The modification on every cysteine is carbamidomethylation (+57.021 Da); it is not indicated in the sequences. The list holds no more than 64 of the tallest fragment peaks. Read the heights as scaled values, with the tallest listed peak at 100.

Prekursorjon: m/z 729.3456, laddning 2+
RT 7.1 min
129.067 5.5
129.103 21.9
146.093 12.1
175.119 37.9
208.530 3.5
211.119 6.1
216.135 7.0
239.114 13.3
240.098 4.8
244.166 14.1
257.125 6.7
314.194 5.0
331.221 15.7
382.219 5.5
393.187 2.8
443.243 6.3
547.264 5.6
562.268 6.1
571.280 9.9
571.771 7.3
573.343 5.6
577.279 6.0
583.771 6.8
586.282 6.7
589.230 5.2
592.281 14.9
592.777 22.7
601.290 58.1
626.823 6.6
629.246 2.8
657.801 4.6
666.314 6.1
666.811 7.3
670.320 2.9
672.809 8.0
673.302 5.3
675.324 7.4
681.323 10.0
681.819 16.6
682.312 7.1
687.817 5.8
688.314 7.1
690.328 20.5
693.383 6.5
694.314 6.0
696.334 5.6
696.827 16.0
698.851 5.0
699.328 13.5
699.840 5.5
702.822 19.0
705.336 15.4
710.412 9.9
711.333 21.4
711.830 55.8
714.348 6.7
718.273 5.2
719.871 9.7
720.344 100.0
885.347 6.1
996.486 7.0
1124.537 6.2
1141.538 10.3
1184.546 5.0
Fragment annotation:
m/z 175.119: y1
m/z 331.221: y2
m/z 573.343: y4
m/z 710.412: y5
m/z 601.290: y10++
m/z 257.125: b2
m/z 885.347: b8
m/z 314.194: y2-NH3
m/z 693.383: y5-NH3
m/z 1184.546: y10-NH3
m/z 592.281: y10-H2O++
m/z 592.777: y10-NH3++
m/z 239.114: b2-H2O
m/z 240.098: b2-NH3
m/z 393.187: b4-H2O
m/z 577.279: b6-H2O
m/z 720.344: parent-H2O++
Ranked matches:
- QQPGPSEHIERR and an aluminium ion in place of three protons (+23.958 Da), position not fixed by the fragments	low, 40%

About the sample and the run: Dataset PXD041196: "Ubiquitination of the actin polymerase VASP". Sample source (organism): Homo sapiens. Sample details: strain: HEK293; material: immunoprecipitated Myc-VASP gel band; genotype: overexpression of Myc-tagged human VASP; treatment: MG-132; dose: 10 µM; time: 1 h; extract: Myc immunoprecipitation. Protease: trypsin. Instrument: Q Exactive HF (fragmentation by HCD).